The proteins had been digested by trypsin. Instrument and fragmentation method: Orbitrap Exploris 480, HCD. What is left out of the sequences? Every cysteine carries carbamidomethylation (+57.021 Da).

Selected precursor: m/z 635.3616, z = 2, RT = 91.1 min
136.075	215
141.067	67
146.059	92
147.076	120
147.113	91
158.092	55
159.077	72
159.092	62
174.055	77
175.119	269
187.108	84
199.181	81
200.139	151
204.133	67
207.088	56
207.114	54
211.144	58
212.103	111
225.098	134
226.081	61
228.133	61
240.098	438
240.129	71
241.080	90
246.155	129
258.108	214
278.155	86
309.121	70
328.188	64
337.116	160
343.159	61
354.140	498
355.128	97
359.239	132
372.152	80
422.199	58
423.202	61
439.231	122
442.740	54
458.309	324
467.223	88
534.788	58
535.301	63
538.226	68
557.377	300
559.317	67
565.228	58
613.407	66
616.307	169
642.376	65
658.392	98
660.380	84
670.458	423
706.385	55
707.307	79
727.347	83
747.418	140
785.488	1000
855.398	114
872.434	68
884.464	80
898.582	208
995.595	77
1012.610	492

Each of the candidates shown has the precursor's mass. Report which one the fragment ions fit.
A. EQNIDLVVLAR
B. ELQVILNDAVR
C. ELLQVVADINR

Choice A, EQNIDLVVLAR. Tally of matched b and y ions: 11 for A, 1 for B and 1 for C.

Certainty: 99%
Matched peaks:
175.12 → y1
246.16 → y2
359.24 → y3
458.31 → y4
557.38 → y5
670.46 → y6
785.49 → y7
898.58 → y8
1012.61 → y9
258.11 → b2
372.15 → b3
158.09 → y1-NH3
995.60 → y9-NH3
240.10 → b2-H2O
241.08 → b2-NH3
354.14 → b3-H2O
355.13 → b3-NH3
467.22 → b4-H2O
200.14 → int. NI-CO
228.13 → int. NI
328.19 → int. DLV
343.16 → int. NID